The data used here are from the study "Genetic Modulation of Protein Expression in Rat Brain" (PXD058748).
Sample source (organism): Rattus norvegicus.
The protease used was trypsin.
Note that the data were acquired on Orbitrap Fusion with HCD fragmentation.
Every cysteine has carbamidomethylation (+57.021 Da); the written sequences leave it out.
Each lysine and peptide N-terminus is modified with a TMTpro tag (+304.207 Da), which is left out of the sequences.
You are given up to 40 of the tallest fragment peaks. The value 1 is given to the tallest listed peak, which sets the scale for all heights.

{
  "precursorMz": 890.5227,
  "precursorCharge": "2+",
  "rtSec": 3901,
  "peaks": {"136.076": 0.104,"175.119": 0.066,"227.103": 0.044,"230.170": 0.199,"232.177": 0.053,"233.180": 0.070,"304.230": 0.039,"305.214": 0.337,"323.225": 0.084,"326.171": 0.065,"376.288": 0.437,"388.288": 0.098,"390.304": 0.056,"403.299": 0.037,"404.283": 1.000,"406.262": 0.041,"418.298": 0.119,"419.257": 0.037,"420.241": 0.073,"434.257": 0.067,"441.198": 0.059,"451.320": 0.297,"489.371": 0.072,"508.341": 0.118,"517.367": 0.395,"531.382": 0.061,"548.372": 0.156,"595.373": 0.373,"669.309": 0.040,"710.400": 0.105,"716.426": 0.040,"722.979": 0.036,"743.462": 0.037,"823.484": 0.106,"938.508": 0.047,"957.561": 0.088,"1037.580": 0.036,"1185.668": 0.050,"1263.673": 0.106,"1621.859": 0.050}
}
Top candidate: VLPEVDLDSGK
Match probability: 99%
Runners-up: none
Modified residues: only the fixed ones | Molecular formula: C67[13C]14H136N14[15N]4O25 | Monoisotopic mass: 1779.0275 Da | Precursor mass error: +1.9 ppm | Explained intensity: 72% | Backbone bonds with an ion: 9 of 10 | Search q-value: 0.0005 | Organism: Rattus norvegicus | Observed mass: 1779.031 Da | Stretches of unproven order: P3-E4
Annotated peaks: [(451.320, "y1 +K"), (508.341, "y2 +G"), (595.373, "y3 +S"), (710.400, "y4 +D"), (823.484, "y5 +L"), (938.508, "y6 +D"), (1037.580, "y7 +V"), (1263.673, "y9 +PE"), (404.283, "b1 +V"), (517.367, "b2 +L"), (743.462, "b4 +PE"), (957.561, "b6 +VD"), (1185.668, "b8 +LD"), (376.288, "a1"), (489.371, "a2"), (227.103, "int. PE"), (326.171, "int. PEV"), (441.198, "int. PEVD"), (669.309, "int. PEVDLD"), (305.214, "intact tag")]